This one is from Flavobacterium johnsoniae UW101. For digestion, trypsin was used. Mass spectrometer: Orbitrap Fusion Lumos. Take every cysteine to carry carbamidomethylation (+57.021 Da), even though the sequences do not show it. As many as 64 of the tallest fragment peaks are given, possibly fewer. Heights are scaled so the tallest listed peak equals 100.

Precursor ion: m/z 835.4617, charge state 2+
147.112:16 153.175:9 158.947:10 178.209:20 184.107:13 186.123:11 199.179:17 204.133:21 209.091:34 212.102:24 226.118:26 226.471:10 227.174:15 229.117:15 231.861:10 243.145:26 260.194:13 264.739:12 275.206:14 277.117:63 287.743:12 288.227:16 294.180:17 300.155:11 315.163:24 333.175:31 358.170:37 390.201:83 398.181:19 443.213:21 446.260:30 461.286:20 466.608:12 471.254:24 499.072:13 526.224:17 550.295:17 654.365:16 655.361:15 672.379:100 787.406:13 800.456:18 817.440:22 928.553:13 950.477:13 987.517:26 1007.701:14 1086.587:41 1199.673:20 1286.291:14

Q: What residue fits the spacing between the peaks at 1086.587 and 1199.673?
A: The peaks are 113.086 apart, matching leucine or isoleucine (L/I) with residue mass 113.084.

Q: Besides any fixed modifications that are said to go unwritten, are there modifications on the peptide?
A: No, none.

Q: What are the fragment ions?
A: 672.379 y5, 1086.587 y9, 358.170 b3, 226.118 b2-NH3, 243.145 b2, 987.517 y8, 471.254 b4, 1199.673 y10, 461.286 y3, 398.181 int. PNW, 147.112 y1, 275.206 y2, 787.406 y6

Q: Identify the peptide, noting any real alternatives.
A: NKDLIVSIDPNWKK
Chance of being right: 99%
Runners-up: none

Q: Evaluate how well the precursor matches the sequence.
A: Computed m/z 835.4672, giving -6.6 ppm error.